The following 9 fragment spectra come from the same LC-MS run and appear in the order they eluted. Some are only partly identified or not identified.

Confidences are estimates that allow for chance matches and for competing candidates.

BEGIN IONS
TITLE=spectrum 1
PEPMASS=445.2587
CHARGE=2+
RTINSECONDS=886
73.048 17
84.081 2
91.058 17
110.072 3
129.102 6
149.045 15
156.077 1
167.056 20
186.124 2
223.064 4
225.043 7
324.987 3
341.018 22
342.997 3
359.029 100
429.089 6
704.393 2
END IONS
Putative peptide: GKGSVKEGK (prob. 60%); or another sequence or form (prob. 40%)
Measured neutral mass: 888.503 Da
Peak assignments: Imm-K-17 = 84.08, y1-18 = 129.10, b2 = 186.12, y7 = 704.39

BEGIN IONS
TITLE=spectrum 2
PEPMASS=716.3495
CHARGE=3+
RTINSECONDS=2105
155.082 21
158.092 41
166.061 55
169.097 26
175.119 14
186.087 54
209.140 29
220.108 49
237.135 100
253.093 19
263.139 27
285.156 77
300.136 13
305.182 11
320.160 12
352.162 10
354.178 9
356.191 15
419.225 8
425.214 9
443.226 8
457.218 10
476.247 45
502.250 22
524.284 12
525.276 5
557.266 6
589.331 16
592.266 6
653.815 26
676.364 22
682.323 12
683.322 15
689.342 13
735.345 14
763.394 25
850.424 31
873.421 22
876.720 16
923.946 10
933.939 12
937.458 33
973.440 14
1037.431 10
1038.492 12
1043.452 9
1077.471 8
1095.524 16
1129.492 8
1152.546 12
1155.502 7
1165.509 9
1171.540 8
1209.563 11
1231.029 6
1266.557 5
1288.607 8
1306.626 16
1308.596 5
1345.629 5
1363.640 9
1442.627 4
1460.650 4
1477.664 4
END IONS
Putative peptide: NAVASVQNGPGGGTSSSSIGNASK (prob. 99%)
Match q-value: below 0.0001
Measured neutral mass: 2146.027 Da
Order not fixed by the main ion series: N1-A2, V6-N8, A22-K24
Peak assignments: int(GP) = 155.08, a2 = 158.09, b2 = 186.09, b3 = 285.16, y3 = 305.18, b4 = 356.19, y4 = 419.23, b5-18 = 425.21, b5 = 443.23, y5 = 476.25, b6-18 = 524.28, y6 = 589.33, y15^2 = 653.82, y7 = 676.36, y16^2 = 682.32, y8 = 763.39, y9 = 850.42, y10 = 937.46, y11 = 1038.49, y12 = 1095.52, y13 = 1152.55, y14 = 1209.56, y15-18 = 1288.61, y15 = 1306.63, y16-18 = 1345.63, y16 = 1363.64, y17-17 = 1460.65

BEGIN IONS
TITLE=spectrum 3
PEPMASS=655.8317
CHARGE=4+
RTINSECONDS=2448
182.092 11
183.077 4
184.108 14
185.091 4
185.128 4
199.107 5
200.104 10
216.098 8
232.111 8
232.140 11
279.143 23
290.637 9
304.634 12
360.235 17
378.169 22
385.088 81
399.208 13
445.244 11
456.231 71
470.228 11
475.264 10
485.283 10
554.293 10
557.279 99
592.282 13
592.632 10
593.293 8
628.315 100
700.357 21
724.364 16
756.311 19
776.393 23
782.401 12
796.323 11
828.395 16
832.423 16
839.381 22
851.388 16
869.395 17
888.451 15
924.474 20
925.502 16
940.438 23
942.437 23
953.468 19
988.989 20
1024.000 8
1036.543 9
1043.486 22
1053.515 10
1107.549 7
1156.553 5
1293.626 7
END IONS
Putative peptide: QMQTHFLALKEHLTNEAATGSHR (prob. 99%)
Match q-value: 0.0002
Measured neutral mass: 2619.298 Da
Order not fixed by the main ion series: Q1-A8, L9-E11, H12-L13, E16-A17, S21-R23
Peak assignments: int(LA) = 185.13, int(TN) = 216.10, a2 = 232.11, y5^2 = 279.14, b5-18^2 = 304.63, b6-18^2 = 378.17, y3 = 399.21, y4 = 456.23, b8-18^2 = 470.23, y5 = 557.28, y6 = 628.32, b12-17^2 = 724.36, b6-17 = 756.31, y8 = 828.40, y15^2 = 832.42, b7-17 = 869.40, b15-17^2 = 888.45, b8-17 = 940.44, y9 = 942.44, b18-17^2 = 1024.00, y10 = 1043.49, b9-17 = 1053.52, y12 = 1293.63

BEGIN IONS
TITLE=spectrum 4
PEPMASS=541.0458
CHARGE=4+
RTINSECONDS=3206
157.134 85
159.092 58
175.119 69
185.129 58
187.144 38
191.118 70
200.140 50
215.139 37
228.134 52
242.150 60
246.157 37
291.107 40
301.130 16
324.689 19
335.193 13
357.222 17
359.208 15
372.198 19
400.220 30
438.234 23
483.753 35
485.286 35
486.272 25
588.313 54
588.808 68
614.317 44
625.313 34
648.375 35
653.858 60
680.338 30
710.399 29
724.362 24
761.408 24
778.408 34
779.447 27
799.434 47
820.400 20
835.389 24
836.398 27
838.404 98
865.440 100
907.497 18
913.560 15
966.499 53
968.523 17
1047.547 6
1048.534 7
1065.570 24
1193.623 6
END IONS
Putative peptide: ALVQNDTLLQVKGTGANGSFK (prob. 90%)
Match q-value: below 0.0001
Measured neutral mass: 2160.154 Da
Order not fixed by the main ion series: A1-L2, V3-T7, G13-T14, G15-N17, G18-K21
Peak assignments: a2 = 157.13, b2 = 185.13, y4 = 438.23, y10^2 = 483.75, y12-18^2 = 588.31, y12-17^2 = 588.81, y13^2 = 653.86, y7 = 680.34, y14^2 = 710.40, b7-18 = 724.36, y9-18 = 820.40, y9 = 838.40, y10 = 966.50, y11-18 = 1047.55, y11-17 = 1048.53, y11 = 1065.57, y12 = 1193.62

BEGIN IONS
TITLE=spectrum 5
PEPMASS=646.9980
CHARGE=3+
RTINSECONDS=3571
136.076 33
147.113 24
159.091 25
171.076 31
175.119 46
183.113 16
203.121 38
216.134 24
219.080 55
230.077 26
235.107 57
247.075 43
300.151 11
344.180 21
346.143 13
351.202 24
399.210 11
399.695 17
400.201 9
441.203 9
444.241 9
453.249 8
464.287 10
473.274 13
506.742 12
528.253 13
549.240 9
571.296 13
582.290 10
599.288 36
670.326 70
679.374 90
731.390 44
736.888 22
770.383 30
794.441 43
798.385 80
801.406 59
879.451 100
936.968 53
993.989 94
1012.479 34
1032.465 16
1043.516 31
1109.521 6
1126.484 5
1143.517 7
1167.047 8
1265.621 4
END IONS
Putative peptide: DFSKPVEDNISDKIFGK (prob. 90%)
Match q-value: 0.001
Measured neutral mass: 1937.972 Da
Order not fixed by the main ion series: D1-K4, P5-N9, S11-K13, F15-G16
Peak assignments: y1 = 147.11, a2 = 235.11, y3 = 351.20, y4 = 464.29, y13^2 = 731.39, y7 = 794.44, b9 = 1032.47

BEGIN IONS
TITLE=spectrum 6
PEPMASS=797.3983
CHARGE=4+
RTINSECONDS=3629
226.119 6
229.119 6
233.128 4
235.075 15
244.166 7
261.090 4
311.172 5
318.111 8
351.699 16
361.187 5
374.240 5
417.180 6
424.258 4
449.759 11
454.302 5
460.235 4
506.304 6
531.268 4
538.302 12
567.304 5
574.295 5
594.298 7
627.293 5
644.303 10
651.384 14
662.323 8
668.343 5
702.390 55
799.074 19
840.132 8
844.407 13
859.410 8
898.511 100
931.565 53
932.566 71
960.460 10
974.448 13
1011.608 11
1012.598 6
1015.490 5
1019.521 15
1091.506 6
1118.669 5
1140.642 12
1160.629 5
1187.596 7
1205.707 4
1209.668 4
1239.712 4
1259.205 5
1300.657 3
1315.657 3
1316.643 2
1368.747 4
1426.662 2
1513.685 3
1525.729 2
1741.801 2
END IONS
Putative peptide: M[Oxidation]STVSEVRIPAQENEMEVELPVPTNSRK (prob. 90%)
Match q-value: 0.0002
Measured neutral mass: 3185.564 Da
Order not fixed by the main ion series: M1-S2, T3-I9, P10-A11, E13-E15, P21-V22, P23-K28
Peak assignments: int(EV) = 229.12, b2 = 235.08, int(EM) = 261.09, b3-18 = 318.11, y6^2 = 351.70, b4-18 = 417.18, y8^2 = 449.76, y9^2 = 506.30, b11^2 = 594.30, y6 = 702.39, b15^2 = 844.41, y8 = 898.51, b17^2 = 974.45, y9 = 1011.61, b9 = 1019.52, y10 = 1140.64, b11 = 1187.60, y11 = 1239.71, b12 = 1315.66, y12 = 1368.75

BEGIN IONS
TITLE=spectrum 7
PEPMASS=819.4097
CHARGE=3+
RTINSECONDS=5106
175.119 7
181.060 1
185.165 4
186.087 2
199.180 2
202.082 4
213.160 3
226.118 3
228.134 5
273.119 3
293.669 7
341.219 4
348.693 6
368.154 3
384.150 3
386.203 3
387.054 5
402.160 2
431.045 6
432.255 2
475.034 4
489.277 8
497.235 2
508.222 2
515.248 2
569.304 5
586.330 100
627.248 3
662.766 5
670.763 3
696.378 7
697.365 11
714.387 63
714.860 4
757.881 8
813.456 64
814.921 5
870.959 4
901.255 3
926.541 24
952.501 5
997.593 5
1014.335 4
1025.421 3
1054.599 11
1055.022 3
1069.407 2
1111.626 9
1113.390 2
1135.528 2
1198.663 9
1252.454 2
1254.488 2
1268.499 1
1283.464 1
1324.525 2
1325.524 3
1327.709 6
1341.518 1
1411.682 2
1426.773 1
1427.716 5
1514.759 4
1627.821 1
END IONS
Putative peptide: YGQGFYLISPSEFERFSLSTK (prob. 90%)
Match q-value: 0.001
Measured neutral mass: 2455.207 Da
Order not fixed by the main ion series: Y1-F5, P10-K21
Peak assignments: y13^2 = 757.88, y15^2 = 870.96, y16^2 = 952.50, y12 = 1427.72, y13 = 1514.76, y14 = 1627.82

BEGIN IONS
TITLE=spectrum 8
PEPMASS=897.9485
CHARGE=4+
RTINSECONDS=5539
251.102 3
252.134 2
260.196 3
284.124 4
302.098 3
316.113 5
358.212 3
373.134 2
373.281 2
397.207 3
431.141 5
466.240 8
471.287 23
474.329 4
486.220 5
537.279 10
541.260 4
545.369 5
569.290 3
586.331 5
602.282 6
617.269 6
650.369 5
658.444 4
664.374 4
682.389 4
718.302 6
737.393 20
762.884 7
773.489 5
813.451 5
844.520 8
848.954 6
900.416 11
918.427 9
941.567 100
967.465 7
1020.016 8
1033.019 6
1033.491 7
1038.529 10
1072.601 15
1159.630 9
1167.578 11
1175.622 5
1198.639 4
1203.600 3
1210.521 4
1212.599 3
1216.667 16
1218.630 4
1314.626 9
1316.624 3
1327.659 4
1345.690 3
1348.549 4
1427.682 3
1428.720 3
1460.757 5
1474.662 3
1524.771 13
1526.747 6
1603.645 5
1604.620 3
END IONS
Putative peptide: SGSKDGKDLLALDTFSNDSIPLFEDSVSLAYQR (prob. 90%)
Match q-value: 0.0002
Measured neutral mass: 3587.765 Da
Order not fixed by the main ion series: S1-I20, P21-L22, D25-S26, Y31-R33
Peak assignments: int(PLF) = 358.21, y3 = 466.24, y4 = 537.28, int(PLFED) = 602.28, y5 = 650.37, y6 = 737.39, y13^2 = 762.88, b26^3 = 918.43, b19-18^2 = 967.47, b20^2 = 1033.02, y9 = 1038.53, y10 = 1167.58, y11 = 1314.63, y13 = 1524.77, b29^2 = 1526.75
Another precursor seems to contribute: LEQDMTTVDEADEGSMPADIATLLK (3+, m/z 898.42): y2 = 260.20, y3 = 373.28, y4 = 474.33, b4 = 486.22, y5 = 545.37, b6 = 718.30, y9 = 941.57, y10 = 1072.60, y12 = 1216.67, b12 = 1348.55

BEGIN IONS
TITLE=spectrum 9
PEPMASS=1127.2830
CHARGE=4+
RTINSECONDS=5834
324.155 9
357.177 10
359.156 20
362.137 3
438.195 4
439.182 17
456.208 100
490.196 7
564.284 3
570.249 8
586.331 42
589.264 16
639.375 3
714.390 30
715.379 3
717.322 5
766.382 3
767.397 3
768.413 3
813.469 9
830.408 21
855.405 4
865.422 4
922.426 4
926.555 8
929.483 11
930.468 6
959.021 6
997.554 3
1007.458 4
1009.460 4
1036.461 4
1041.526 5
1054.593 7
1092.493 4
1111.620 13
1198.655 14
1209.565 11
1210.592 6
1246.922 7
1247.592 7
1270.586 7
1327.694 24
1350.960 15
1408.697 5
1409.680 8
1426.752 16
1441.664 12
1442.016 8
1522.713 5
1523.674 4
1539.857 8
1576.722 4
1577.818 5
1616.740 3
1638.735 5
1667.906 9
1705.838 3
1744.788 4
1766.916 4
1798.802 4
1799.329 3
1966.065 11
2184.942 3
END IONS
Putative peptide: DIQVGNTGHSSVEDAQATMELYKLVEVEWEQHLAQNPPEN (prob. 90%)
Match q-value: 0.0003
Measured neutral mass: 4505.103 Da
Order not fixed by the main ion series: D1-Q3, V4-H9, V12-Q16, T18-L21, Y22-E26, V27-E28, W29-Q35, P38-N40
Peak assignments: int(PPE) = 324.16, b3 = 357.18, y3 = 359.16, int(TME) = 362.14, y4-18 = 438.20, y4-17 = 439.18, y4 = 456.21, y5 = 570.25, b17^2 = 855.41, y8-17 = 865.42, b9 = 922.43, b10 = 1009.46, b21^2 = 1092.49, b36^3 = 1350.96, b26^2 = 1408.70, b28^2 = 1522.71, b16 = 1638.74, y29^2 = 1705.84

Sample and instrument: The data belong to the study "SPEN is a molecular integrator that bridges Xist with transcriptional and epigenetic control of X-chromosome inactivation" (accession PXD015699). The sample was prepared from Mus musculus. Experimental condition: material: nuclear extract; extract: GFP-trap immunoprecipitate. Cleaved with trypsin. Which instrument and fragmentation? Q Exactive HF-X and HCD.